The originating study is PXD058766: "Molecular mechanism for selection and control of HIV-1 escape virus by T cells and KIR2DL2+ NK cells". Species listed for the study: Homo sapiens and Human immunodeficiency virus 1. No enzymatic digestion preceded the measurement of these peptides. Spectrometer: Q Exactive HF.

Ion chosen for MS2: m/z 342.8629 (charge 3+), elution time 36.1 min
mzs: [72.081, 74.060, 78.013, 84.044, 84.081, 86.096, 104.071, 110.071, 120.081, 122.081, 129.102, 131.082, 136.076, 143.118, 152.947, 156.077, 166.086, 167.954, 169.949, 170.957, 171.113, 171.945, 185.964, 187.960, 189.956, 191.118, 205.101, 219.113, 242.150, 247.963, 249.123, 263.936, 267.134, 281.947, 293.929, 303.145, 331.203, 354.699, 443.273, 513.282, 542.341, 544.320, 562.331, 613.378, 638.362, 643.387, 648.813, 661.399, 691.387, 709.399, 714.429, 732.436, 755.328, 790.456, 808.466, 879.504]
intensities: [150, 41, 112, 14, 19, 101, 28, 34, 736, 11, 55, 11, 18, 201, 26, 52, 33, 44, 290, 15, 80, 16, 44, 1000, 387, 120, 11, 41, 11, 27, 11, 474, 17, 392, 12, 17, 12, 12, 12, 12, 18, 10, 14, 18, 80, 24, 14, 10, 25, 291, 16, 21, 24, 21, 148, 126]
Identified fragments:
m/z 72.081: V immonium
m/z 74.060: T immonium
m/z 84.081: K-NH3 immonium
m/z 120.081: F immonium
m/z 166.086: y1
m/z 191.118: a2
m/z 219.113: b2
m/z 242.150: int AVA
m/z 249.123: y2-H2O
m/z 267.134: y2
m/z 443.273: int ASRK
m/z 638.362: y5
m/z 691.387: y6-H2O
m/z 709.399: y6
m/z 790.456: y7-H2O
m/z 808.466: y7
m/z 879.504: y8
Assignment: FAVASRKTF
Confidence: secure
Elemental formula: C48H75N13O12; Theoretical neutral mass: 1025.5658 Da; Error: +1.0 ppm; Share of listed intensity explained: 34%; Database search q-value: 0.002; Protein's organism: Homo sapiens; Order not shown by the fragments: S5-K7